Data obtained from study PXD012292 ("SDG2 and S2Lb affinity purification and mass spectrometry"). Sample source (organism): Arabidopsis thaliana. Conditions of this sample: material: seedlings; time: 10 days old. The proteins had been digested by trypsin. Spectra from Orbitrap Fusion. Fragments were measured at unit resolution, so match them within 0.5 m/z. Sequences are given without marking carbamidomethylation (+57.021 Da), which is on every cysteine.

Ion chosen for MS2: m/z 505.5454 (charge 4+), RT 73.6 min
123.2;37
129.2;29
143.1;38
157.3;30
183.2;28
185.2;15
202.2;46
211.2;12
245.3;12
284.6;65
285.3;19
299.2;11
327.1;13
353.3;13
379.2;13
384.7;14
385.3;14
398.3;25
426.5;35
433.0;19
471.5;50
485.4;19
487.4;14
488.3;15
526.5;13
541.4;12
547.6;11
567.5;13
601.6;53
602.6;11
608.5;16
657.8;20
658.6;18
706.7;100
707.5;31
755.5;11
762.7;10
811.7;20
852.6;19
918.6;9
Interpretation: ALAAAPLPIGIISHYMRPK, very likely
Molecular formula: C94H155N25O22S; Share of listed intensity explained: 41%; Bonds covered: 7 of 18; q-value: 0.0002; Precursor neutral mass: 2018.152 Da; Stretches of unproven order: A1-L2, P6-L7, G10-I12, S13-K19
Annotation:
y12^2 706.7
y10^2 601.6
y12^3 471.5
a2 157.3
y1-H2O 129.2
b5 398.3
y11^2 657.8
y14^2 811.7
b7 608.5
b2 185.2
b4 327.1
y14^3 541.4
y7 918.6